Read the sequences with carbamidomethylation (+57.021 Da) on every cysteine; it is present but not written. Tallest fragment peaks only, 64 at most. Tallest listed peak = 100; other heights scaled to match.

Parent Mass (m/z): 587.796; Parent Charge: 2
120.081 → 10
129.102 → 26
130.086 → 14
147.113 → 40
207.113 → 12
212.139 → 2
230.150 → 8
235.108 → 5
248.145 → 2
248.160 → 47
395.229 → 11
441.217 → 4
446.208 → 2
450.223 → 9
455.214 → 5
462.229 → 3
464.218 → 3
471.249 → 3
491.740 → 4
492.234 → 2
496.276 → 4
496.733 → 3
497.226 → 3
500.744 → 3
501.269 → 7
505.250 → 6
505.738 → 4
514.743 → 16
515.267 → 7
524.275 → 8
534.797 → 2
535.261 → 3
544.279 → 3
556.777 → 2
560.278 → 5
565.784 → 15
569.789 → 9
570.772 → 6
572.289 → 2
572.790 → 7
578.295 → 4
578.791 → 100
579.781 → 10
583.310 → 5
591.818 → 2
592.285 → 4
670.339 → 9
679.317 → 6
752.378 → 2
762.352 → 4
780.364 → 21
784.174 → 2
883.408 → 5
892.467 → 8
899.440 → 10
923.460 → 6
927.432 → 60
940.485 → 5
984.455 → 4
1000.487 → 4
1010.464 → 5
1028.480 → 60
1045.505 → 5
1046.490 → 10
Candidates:
  SFNRSSTFTK: 0.99
Modified residues: none; Formula: C51H79N15O17; Explained intensity: 76%; Backbone bonds with an ion: 8 of 9; Precursor neutral mass: 1173.577 Da; Order taken from the database: N3-R4
Assigned peaks: 120.081: imm F, 129.102: y1-H2O, 130.086: y1-NH3, 147.113: y1, 207.113: a2, 230.150: y2-H2O, 235.108: b2, 248.160: y2, 395.229: y3, 455.214: b8-H2O++, 462.229: y8-NH3++, 464.218: b8++, 496.276: y4, 505.250: b4, 505.738: b9-H2O++, 514.743: b9++, 544.279: y9++, 578.791: precursor-H2O++, 583.310: y5, 592.285: b5, 670.339: y6, 679.317: b6, 762.352: b7-H2O, 780.364: b7, 899.440: a8, 923.460: y8-NH3, 927.432: b8, 940.485: y8, 1000.487: a9, 1010.464: b9-H2O, 1028.480: b9

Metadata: The sample: run type: standard. Fragmentation: HCD. These are synthetic peptides, not a digest.